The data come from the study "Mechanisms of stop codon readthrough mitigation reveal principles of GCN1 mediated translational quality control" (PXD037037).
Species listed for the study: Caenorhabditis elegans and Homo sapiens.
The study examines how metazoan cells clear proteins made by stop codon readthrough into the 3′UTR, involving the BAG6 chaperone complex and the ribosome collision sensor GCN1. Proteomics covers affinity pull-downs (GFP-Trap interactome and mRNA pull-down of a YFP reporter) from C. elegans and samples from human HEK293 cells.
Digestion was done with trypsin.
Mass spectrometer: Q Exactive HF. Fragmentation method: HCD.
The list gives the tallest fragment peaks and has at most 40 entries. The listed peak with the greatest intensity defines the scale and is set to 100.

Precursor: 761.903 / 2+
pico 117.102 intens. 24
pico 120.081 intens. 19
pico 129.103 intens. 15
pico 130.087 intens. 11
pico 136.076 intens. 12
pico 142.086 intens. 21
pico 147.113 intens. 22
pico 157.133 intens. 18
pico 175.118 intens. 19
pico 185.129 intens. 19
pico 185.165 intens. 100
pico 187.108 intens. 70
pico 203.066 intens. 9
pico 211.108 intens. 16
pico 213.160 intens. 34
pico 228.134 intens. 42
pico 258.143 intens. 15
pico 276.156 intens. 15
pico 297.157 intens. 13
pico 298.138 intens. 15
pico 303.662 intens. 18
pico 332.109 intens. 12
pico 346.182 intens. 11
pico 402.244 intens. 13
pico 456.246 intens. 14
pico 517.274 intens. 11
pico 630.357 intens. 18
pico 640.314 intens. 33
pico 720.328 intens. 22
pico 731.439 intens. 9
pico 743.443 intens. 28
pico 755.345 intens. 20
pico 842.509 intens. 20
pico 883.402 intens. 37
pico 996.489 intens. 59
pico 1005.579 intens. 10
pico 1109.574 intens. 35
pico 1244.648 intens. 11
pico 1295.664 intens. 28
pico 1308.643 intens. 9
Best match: VQK[+58.0055]LLQDFFNGR (confidence 75%)
Interpreted peaks:
120.081: immonium F
175.118: y1
211.108: b2-NH3
228.134: b2
346.182: y3
640.314: y5
755.345: y6
883.402: y7
996.489: y8
1109.574: y9
1295.664: y10